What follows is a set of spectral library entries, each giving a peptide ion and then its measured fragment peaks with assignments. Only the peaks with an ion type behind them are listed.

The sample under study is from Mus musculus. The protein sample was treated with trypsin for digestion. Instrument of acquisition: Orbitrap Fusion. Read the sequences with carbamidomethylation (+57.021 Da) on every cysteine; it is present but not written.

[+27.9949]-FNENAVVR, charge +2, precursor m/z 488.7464
[120.081,9999] <Imm-F>;
[148.076,2771] <a1>;
[158.092,388] <y1-NH3>;
[175.119,4121] <y1>;
[176.071,559] <b1>;
[257.161,1077] <y2-NH3>;
[262.118,626] <a2>;
[272.103,879] <b2-H2O>;
[274.187,3210] <y2>;
[285.157,478] <int NAV>;
[290.114,1350] <b2>;
[401.146,450] <b3-H2O>;
[419.158,590] <b3>;
[444.293,3281] <y4>;
[515.186,278] <b4-H2O>;
[541.311,804] <y5-NH3>;
[558.336,4609] <y5>;
[587.211,470] <b5-NH3>;
[604.240,639] <b5>;
[687.378,3083] <y6>;
[784.397,752] <y7-NH3>
Conf.: high, 85%